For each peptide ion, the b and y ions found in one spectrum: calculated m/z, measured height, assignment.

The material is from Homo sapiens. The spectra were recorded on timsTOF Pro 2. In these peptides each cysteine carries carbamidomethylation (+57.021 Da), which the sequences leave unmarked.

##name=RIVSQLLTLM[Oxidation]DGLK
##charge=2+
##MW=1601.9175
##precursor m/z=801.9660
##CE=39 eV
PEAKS
317.218/0.94 "y3"
369.261/0.53 "b3"
432.245/0.52 "y4"
456.293/0.75 "b4"
579.281/1.00 "y5"
584.352/0.47 "b5"
697.436/0.48 "b6"
793.412/0.28 "y7"
906.496/0.71 "y8"
911.567/0.30 "b8"
1024.651/0.37 "b9"
1171.687/0.32 "b10"
1234.671/0.15 "y11"
1286.714/0.65 "b11"
1456.819/0.95 "b13"

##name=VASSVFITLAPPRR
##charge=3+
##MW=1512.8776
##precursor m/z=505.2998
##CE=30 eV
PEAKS
258.145/0.56 "b3"
355.227/0.41 "y6²⁺"
405.751/0.59 "y7²⁺"
462.293/0.68 "y8²⁺"
525.326/0.72 "y4"
535.827/0.74 "y9²⁺"
585.361/0.41 "y10²⁺"
596.363/0.47 "y5"
628.877/0.44 "y11²⁺"
672.393/0.78 "y12²⁺"
707.912/1.00 "y13²⁺"
709.447/0.53 "y6"
810.494/0.51 "y7"
923.578/0.12 "y8"
1070.647/0.25 "y9"

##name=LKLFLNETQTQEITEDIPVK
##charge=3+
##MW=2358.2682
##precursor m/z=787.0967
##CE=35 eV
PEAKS
343.234/0.62 "y3"
456.318/0.89 "y4"
502.339/1.00 "b4"
571.345/0.39 "y5"
594.835/0.44 "b10²⁺"
615.423/0.19 "b5"
700.388/0.17 "y6"
723.385/0.78 "b12²⁺"
729.466/0.89 "b6"
801.435/0.56 "y7"
914.519/0.56 "y8"
1043.562/0.17 "y9"
1087.615/0.36 "b9"
1272.668/0.16 "y11"

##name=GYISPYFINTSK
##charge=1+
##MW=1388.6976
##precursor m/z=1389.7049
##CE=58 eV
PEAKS
449.235/1.00 "y4"
562.320/0.22 "y5"
709.388/0.77 "y6"
828.393/0.75 "b7"
941.477/0.82 "b8"
969.504/0.87 "y8"
1055.520/0.17 "b9"
1056.536/0.62 "y9"
1156.567/0.37 "b10"
1169.620/0.53 "y10"
1243.599/0.17 "b11"

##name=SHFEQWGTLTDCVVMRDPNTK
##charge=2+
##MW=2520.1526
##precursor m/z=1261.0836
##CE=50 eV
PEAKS
372.167/1.00 "b3"
459.256/0.27 "y4"
501.209/0.60 "b4"
629.268/0.81 "b5"
1219.592/0.16 "y10"
1334.619/0.60 "y11"

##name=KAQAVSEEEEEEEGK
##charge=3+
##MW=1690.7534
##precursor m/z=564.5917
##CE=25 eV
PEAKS
333.177/0.13 "y3"
489.699/1.00 "y8²⁺"
597.736/0.65 "y10²⁺"
720.305/0.62 "y6"
744.820/0.32 "b13²⁺"
843.421/0.62 "b8"
1107.432/0.13 "y9"
1194.464/0.67 "y10"

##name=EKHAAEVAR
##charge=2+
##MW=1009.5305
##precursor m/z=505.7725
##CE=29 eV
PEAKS
345.224/0.79 "y3"
395.204/0.19 "b3"
537.278/0.75 "b5"
545.304/1.00 "y5"
616.341/0.90 "y6"
666.321/0.19 "b6"
753.400/0.97 "y7"

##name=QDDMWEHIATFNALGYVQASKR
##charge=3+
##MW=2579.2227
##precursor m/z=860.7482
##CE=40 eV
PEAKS
359.120/0.60 "b3"
390.246/0.33 "y3"
426.240/0.38 "y7²⁺"
454.751/0.30 "y8²⁺"
461.283/0.34 "y4"
471.674/0.25 "b7²⁺"
490.160/0.56 "b4"
511.293/0.17 "y9²⁺"
546.812/0.60 "y10²⁺"
563.735/0.11 "b9²⁺"
589.342/0.52 "y5"
614.259/0.36 "b10²⁺"
677.367/0.21 "y12²⁺"
687.793/0.09 "b11²⁺"
688.410/0.44 "y6"
744.814/0.37 "b12²⁺"
763.410/0.36 "y14²⁺"
780.333/0.19 "b13²⁺"
819.952/0.24 "y15²⁺"
836.875/0.17 "b14²⁺"
851.473/0.09 "y7"
865.386/0.41 "b15²⁺"
888.481/0.30 "y16²⁺"
908.495/1.00 "y8"
942.341/0.08 "b7"
1021.579/0.46 "y9"
1046.042/0.39 "y18²⁺"
1055.425/0.17 "b8"
1092.616/0.48 "y10"
1126.462/0.33 "b9"
1169.076/0.34 "y20²⁺"
1206.659/0.08 "y11"
1227.510/0.08 "b10"
1454.775/0.17 "y13"

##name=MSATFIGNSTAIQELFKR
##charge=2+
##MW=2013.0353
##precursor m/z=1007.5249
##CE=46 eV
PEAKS
219.080/0.10 "b2"
290.117/0.21 "b3"
303.214/0.22 "y2"
391.165/0.37 "b4"
450.282/0.39 "y3"
538.233/0.59 "b5"
563.366/0.31 "y4"
651.317/0.32 "b6"
692.409/0.18 "y5"
708.339/0.09 "b7"
820.468/0.43 "y6"
822.381/0.12 "b8"
909.413/0.17 "b9"
933.552/0.13 "y7"
1004.589/0.21 "y8"
1010.461/0.02 "b10"
1081.498/0.02 "b11"
1105.636/0.30 "y9"
1192.668/0.29 "y10"
1194.582/0.05 "b12"
1306.711/0.28 "y11"
1322.641/0.06 "b13"
1363.733/1.00 "y12"
1451.683/0.14 "b14"
1476.817/0.30 "y13"
1564.768/0.03 "b15"
1623.885/0.28 "y14"